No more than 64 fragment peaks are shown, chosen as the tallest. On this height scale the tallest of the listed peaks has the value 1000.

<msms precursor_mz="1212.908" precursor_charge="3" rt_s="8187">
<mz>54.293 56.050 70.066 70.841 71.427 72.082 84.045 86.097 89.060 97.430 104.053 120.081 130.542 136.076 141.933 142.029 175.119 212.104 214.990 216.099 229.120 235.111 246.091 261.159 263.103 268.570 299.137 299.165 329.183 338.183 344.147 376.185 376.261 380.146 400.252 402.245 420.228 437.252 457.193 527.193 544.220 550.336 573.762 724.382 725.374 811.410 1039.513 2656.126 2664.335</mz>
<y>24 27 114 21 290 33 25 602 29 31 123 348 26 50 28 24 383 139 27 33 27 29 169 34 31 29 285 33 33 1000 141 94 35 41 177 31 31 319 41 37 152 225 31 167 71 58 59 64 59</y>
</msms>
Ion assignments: y1 at 175.119; y2 at 338.183; y3 at 437.252; y4 at 550.336; y5 at 724.382; y6 at 811.410; b2 at 246.091; b5 at 544.220; y3-NH3 at 420.228; b5-NH3 at 527.193; int. NP at 212.104; int. SQ at 216.099; int. DI at 229.120; int. LF at 261.159; int. FD at 263.103; int. PNS at 299.137; int. ISQ at 329.183; int. IDD at 344.147; int. LFD at 376.185; int. TYD at 380.146; immonium P at 70.066; immonium V at 72.082; immonium Q-NH3 at 84.045; immonium L/I at 86.097; immonium M at 104.053; immonium F at 120.081; immonium Y at 136.076
Likeliest peptide: MNPNSPSITYDISQLFDFIDDLADLSC(pam)LVYR (good, 90%)
Elemental formula: C162H246N38O53S2
Calculated mass: 3635.7164 Da
Share of listed intensity explained: 80%
Protein: Enhancer of rudimentary homolog (ERH, P84090)
Protein positions: 43-73
Taxon: Homo sapiens
Observed mass: 3635.702 Da

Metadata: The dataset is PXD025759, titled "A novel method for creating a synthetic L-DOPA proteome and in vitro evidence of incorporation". This sample is of Homo sapiens origin. Sample details: strain: SH-SY5Y; material: cell lysate tryptic digest (pooled, untreated cells); treatment: tyrosinase conversion; dose: tyrosinase:peptide 1:1. Enzymatic digestion was performed using trypsin. Measurements were performed with Q Exactive as the instrument.